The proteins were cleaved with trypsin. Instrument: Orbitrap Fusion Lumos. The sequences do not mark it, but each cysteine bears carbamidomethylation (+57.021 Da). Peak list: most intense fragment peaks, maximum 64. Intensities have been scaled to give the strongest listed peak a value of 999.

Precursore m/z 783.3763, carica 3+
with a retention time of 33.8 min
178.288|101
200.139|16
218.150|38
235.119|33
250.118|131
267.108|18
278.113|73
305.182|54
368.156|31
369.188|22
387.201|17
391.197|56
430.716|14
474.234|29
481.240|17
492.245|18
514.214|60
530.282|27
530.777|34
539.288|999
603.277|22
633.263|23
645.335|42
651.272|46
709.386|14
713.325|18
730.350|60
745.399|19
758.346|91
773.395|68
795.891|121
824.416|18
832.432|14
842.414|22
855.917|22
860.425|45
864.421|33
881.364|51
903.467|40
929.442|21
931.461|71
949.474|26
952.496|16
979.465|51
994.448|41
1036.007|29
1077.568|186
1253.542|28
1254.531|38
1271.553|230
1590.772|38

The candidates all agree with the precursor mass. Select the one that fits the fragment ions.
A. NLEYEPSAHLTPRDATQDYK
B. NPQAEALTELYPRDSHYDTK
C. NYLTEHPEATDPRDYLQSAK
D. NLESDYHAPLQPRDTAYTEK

Select C (NYLTEHPEATDPRDYLQSAK). Counting the matched b and y ions gives 0 for A, 0 for B, 16 for C and 2 for D.

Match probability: 99%
Identified fragments: 200.14 -> y2-H2O, 218.15 -> y2, 235.12 -> internal HP, 250.12 -> a2, 267.11 -> internal EH, 278.11 -> b2, 305.18 -> y3, 368.16 -> internal TEH, 369.19 -> internal DPR, 391.20 -> b3, 474.23 -> b4-H2O, 481.24 -> internal LTEH, 492.25 -> b4, 514.21 -> internal PEATD, 530.28 -> y9-H2O++, 530.78 -> y9-NH3++, 539.29 -> y9++, 603.28 -> b5-H2O, 645.34 -> internal PRDYL, 709.39 -> y6, 730.35 -> a6, 758.35 -> b6, 773.40 -> internal PRDYLQ, 795.89 -> y14++, 824.42 -> y7, 864.42 -> y15++, 979.47 -> y17++, 1036.01 -> y18++, 1077.57 -> y9, 1253.54 -> b11-H2O, 1254.53 -> b11-NH3, 1271.55 -> b11, 1590.77 -> y14